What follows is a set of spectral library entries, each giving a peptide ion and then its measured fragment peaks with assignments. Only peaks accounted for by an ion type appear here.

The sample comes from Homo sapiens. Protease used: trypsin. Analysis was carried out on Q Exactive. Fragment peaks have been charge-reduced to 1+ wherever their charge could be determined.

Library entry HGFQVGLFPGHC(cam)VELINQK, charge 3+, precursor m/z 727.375
120.082 92 F immonium
129.103 100 y1-H2O
130.087 22 y1-NH3
147.114 30 y1
195.090 25 b2
243.136 16 y4-NH3²⁺
258.147 17 y2-NH3
342.160 11 b3
389.217 12 y3
626.310 19 b6
739.393 14 b7
886.466 14 b8
1003.516 12 y8
1565.740 30 b14
Assignment confidence: high

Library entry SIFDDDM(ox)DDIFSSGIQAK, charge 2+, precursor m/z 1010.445
120.082 91 F immonium
129.104 32 y1-H2O
130.088 14 y1-NH3
147.114 28 y1
173.130 100 a2
183.115 17 b2-H2O
200.142 12 y2-H2O
201.125 50 b2
218.152 11 y2
328.199 10 y3-H2O
329.183 34 y3-NH3
346.212 27 y3
378.135 9 internal FDD
459.297 7 y4
516.320 21 y5
585.337 9 y6-H2O
603.354 32 y6
690.388 46 y7
837.456 18 y8
950.544 10 y9
951.543 11 y9 M+1
1065.574 9 y10
Assignment confidence: high

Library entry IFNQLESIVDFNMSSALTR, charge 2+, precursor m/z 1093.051
120.082 19 F immonium
175.120 13 y1
197.130 5 internal LT-H2O
201.125 4 internal SI
215.140 4 internal LT
233.168 16 a2
243.111 26 internal NQ
261.161 17 b2
262.120 7 internal FN
276.168 4 y2
356.194 9 internal NQL
375.204 8 b3
390.181 16 internal FNQ
486.237 5 b4-NH3
503.268 16 b4
547.323 5 y5
616.348 7 b5
634.357 11 y6
765.401 8 y7
879.442 19 y8
1026.513 57 y9
1141.539 51 y10
1223.572 4 y11-NH3
1240.607 100 y11
1353.687 27 y12
1440.727 65 y13
1551.775 8 b13
1569.764 69 y14
1682.862 29 y15
Assignment confidence: high